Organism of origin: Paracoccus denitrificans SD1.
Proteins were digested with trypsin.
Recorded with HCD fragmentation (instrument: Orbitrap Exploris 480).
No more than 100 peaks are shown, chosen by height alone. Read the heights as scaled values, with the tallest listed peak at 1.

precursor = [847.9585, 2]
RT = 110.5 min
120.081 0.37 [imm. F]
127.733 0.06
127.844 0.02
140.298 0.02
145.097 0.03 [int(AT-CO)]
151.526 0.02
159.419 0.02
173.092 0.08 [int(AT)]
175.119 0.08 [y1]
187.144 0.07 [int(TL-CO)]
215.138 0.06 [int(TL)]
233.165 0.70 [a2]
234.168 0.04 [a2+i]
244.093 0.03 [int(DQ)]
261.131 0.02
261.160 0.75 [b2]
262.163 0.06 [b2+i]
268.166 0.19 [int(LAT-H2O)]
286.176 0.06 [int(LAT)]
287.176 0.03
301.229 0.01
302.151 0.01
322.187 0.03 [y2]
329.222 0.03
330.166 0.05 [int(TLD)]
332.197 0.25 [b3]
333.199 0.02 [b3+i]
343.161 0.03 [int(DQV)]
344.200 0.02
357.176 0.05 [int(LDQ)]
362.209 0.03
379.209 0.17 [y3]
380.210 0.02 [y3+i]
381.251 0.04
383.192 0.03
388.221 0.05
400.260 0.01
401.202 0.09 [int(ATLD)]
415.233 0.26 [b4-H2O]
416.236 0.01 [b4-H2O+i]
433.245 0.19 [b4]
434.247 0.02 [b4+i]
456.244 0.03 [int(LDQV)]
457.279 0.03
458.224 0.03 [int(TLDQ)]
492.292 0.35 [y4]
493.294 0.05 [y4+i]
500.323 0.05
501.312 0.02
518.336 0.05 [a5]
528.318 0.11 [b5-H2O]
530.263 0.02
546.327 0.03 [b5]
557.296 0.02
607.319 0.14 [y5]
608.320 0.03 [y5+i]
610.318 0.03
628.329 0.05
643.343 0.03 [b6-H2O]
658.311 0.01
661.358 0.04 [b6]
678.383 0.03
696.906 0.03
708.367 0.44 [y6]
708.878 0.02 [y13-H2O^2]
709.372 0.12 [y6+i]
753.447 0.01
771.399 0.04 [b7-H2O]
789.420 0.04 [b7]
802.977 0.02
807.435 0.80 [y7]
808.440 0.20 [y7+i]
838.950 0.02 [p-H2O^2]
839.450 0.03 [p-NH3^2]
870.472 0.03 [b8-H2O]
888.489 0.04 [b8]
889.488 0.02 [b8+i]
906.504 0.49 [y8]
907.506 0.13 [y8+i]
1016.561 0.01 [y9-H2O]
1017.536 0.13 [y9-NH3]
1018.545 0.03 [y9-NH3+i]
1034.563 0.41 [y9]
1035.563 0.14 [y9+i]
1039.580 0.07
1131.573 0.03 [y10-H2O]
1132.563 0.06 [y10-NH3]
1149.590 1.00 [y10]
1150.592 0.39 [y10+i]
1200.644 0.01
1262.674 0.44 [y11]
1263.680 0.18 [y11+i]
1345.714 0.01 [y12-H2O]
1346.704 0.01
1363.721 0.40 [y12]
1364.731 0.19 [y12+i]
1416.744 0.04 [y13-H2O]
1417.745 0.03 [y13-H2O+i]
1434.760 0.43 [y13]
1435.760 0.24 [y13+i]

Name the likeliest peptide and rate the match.
FLATLDQVVTDLGFR, secure, 99%

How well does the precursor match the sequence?
The error is -0.9 ppm relative to the theoretical m/z of 847.9592.

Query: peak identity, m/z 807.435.
Ion: y7. m/z: 807.435. Corresponds to the last 7 residues (VTDLGFR), charge 1+.

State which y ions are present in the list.
y1, y2, y3, y4, y5, y6, y7, y8, y9, y10, y11, y12 and y13.

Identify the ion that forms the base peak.
Peak at m/z 1149.590, assigned y10: the last 10 residues (DQVVTDLGFR), charge 1+.